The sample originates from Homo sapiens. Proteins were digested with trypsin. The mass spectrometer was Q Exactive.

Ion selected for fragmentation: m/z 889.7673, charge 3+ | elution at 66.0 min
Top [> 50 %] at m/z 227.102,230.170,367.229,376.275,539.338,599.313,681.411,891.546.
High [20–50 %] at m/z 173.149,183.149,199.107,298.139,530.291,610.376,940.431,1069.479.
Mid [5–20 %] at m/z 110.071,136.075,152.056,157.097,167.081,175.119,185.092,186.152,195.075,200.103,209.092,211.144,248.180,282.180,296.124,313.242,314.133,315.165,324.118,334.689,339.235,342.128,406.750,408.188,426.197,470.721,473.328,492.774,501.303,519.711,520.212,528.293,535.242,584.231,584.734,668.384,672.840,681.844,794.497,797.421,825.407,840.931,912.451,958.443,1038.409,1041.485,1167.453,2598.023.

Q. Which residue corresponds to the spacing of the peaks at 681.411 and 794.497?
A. With a residue mass of 113.084, leucine or isoleucine (L/I) matches the gap of 113.086.

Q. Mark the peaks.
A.
y(1): 376.275
y(2): 539.338
y(3): 610.376
y(4): 681.411
y(5): 794.497
y(6): 891.546
b(1): 367.229
b(2): 530.291
b(6): 1038.409
b(6)^2+: 519.711
b(7): 1167.453
b(7)^2+: 584.231
b(3)-H3PO4: 599.313
b(5)-H3PO4: 825.407
b(6)-H3PO4: 940.431
b(6)-H3PO4^2+: 470.721
b(7)-H3PO4^2+: 535.242
a(1): 339.235
int. PS-CO: 157.097
int. PS-H2O: 167.081
int. PI-CO: 183.149
int. PS: 185.092
int. PE-CO: 199.107
int. AQ: 200.103
int. PE-H2O: 209.092
int. PI: 211.144
int. PE: 227.102
int. PIA: 282.180
int. EPS-H2O: 296.124
int. PEA: 298.139
int. EPS: 314.133
int. PED-H2O: 324.118
int. PED: 342.128
int. PEAQ: 426.197
imm. H: 110.071
imm. Y: 136.075
intact tag: 230.170
b(6)^2+ iso1: 520.212
b(7)^2+ iso1: 584.734

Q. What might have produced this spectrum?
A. (tmt)-HYS(ph)PEDEPSPEAQPIAAYK(tmt) 0.99

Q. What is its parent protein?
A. Uncharacterized protein FLJ45252 (Q6ZSR9), residues 292 to 310.

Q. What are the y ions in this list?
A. y1, y2, y3, y4, y5 and y6.

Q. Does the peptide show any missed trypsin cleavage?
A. Missed sites: 0.